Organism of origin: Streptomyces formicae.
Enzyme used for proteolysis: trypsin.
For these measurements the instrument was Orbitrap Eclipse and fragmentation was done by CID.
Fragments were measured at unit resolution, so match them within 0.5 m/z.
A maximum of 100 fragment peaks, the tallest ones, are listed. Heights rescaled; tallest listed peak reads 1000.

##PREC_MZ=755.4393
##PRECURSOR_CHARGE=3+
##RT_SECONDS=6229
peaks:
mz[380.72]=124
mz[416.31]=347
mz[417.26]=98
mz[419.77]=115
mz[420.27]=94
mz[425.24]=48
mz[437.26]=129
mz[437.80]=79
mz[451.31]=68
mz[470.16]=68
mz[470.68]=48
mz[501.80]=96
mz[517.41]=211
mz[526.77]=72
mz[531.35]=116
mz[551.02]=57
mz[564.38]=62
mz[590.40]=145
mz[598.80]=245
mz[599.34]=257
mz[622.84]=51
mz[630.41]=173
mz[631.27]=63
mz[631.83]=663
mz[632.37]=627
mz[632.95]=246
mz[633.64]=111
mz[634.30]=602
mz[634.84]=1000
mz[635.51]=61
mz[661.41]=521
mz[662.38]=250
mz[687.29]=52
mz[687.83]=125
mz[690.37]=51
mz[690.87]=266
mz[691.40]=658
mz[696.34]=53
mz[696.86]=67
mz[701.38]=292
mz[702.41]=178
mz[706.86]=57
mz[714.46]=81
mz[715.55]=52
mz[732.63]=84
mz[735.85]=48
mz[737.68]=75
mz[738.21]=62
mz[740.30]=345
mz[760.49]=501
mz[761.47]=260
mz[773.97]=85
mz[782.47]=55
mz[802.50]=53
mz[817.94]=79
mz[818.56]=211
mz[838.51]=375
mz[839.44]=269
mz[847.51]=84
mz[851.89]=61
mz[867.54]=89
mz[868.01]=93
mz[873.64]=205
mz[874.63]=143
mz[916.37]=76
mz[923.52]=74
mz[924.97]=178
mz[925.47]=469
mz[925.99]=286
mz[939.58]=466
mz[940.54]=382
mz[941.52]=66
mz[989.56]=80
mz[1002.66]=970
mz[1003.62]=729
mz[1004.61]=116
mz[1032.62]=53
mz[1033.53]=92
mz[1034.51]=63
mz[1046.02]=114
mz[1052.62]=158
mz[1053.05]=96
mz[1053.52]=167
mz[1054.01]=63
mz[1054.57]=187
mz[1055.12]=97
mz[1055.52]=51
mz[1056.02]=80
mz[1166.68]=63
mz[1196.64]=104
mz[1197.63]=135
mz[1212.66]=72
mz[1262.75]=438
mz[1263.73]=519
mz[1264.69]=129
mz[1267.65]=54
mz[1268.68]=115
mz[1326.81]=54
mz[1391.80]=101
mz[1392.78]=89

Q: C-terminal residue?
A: Arginine (R)

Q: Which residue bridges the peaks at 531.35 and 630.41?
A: The distance between the peaks is 99.06, which fits the residue mass of valine (V), 99.07.

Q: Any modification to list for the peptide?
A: Yes, it is modified: a TMTpro tag on the N-terminus.

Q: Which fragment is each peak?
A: y3 +QLR 416.31; y4 +D 531.35; y5 +V 630.41; y6 +A 701.38; y7 +H 838.51; y7++ 419.77; y8 +T 939.58; y9 +L 1052.62; y9++ 526.77; y11 +PL 1262.75; y11++ 631.83; y12 +E 1391.80; y12++ 696.34; y14++ +VL 802.50; b1 +[TMTpro]-D 420.27; b3 +GI 590.40; b4 +A 661.41; b5 +V 760.49; b6 +L 873.64; b7 +E 1002.66; b9 +PL 1212.66; b12++ +LTH 782.47; b13++ +A 817.94; b14++ +V 868.01; b15++ +D 925.47; y3 iso1 417.26; y5 iso1 631.27; b4 iso1 662.38; b5 iso1 761.47; b6 iso1 874.63; b7 iso1 1003.62; y12 iso1 1392.78

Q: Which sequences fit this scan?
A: [TMTpro]-DGIAVLEPLLTHAVDQLR [99%]

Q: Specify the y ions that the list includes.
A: y3, y4, y5, y6, y7, y8, y9, y11, y12 and y14.